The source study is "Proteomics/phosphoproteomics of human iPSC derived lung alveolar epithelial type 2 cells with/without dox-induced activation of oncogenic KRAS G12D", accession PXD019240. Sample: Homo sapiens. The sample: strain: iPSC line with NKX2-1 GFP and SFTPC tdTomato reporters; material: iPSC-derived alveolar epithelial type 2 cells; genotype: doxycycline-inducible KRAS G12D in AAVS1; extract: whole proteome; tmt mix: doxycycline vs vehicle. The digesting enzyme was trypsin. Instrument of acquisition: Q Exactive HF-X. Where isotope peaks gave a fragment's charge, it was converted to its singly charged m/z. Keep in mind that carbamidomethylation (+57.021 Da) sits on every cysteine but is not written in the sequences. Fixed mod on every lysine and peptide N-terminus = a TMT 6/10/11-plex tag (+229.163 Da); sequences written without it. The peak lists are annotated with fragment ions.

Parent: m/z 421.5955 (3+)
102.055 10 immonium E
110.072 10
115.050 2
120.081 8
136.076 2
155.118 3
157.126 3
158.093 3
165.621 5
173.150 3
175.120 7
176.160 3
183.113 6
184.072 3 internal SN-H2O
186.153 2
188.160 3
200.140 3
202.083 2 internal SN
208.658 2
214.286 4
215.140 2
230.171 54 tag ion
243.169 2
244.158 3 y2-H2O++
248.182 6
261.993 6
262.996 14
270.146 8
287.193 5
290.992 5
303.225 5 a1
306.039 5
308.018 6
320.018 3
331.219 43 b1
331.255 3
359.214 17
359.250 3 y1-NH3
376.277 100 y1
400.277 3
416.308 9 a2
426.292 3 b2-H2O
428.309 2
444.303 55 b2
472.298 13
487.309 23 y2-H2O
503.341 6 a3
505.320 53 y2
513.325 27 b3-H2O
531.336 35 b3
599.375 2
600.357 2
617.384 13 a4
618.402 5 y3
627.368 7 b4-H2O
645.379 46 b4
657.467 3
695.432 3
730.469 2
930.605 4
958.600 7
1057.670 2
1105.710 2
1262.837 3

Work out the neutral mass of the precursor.
Computed: 1261.765 Da. Method: (m/z − 1.00728) × 3.

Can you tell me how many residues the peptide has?
It has 7 residues.

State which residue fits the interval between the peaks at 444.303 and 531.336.
The residue matching the gap of 87.033 is serine (S), residue mass 87.032.

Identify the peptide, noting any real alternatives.
#1 TLSNLEK	99%

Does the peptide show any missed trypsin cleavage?
No missed cleavages.

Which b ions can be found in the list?
b1, b2, b3 and b4.

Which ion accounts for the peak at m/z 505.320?
At m/z 505.320: y2, corresponding to the last 2 residues (EK), charge 1+.

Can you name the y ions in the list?
y1, y2 and y3.